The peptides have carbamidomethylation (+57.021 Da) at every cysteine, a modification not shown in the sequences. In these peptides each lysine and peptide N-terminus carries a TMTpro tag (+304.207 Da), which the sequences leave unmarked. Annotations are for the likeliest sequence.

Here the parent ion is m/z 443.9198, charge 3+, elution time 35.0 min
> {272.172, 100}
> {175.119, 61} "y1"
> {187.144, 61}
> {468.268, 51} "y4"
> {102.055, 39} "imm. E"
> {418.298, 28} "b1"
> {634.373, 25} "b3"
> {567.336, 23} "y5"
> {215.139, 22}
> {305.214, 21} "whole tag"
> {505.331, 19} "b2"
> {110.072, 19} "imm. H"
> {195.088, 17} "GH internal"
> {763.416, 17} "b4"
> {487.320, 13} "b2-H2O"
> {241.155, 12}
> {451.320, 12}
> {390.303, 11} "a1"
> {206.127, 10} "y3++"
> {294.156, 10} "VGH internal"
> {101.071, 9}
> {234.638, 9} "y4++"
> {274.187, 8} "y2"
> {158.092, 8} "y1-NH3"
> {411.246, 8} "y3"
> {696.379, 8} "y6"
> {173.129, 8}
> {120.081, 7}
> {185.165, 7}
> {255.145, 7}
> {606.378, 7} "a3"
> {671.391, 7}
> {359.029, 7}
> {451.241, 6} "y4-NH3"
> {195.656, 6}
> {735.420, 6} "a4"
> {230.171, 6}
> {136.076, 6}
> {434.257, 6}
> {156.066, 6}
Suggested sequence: ISEEVGHVR (prob. 99%)
Molecular formula: C51[13C]7H97N15[15N]2O18; Calculated mass: 1328.7373 Da; Matched intensity: 60%; Bonds covered: 8 of 8; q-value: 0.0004; Neutral mass: 1328.738 Da; Residues the ladder does not order: none

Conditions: The sample originates from Arabidopsis thaliana. Recorded for this sample: material: seedlings; medium: MS solid medium. Peptides were generated by digestion with trypsin. Instrument: Q Exactive HF (fragmentation by HCD).